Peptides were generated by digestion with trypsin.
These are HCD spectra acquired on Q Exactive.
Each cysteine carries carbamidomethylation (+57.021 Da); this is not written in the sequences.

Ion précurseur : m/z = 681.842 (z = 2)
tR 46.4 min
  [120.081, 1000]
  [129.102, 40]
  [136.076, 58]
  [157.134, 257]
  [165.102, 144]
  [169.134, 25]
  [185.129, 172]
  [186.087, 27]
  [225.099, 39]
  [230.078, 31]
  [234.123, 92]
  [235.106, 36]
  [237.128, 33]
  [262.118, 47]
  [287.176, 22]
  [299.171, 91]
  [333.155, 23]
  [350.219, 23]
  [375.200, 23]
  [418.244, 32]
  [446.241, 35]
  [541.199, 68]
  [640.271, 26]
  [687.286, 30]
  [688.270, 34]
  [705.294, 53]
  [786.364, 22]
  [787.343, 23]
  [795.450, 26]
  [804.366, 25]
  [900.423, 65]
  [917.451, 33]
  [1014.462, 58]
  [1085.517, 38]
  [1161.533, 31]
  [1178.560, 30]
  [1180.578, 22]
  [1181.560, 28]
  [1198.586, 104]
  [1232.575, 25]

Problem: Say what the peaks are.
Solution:
* 705.294 = y6
* 804.366 = y7 +V
* 917.451 = y8 +L
* 1178.560 = y10 +NF
* 185.129 = b2 +LA
* 299.171 = b3 +N
* 446.241 = b4 +F
* 795.450 = b7 +LVH
* 262.118 = y2-H2O
* 687.286 = y6-H2O
* 688.270 = y6-NH3
* 786.364 = y7-H2O
* 787.343 = y7-NH3
* 900.423 = y8-NH3
* 1161.533 = y10-NH3
* 1232.575 = y11-NH3
* 1180.578 = b11-NH3
* 157.134 = a2
* 418.244 = a4
* 186.087 = int AN
* 225.099 = int HS
* 333.155 = int ANF
* 350.219 = int LVH
* 375.200 = int NFL
* 120.081 = F immonium

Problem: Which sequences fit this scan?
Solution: LANFLVHSSNNF 0.99

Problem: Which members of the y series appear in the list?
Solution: y6, y7, y8 and y10.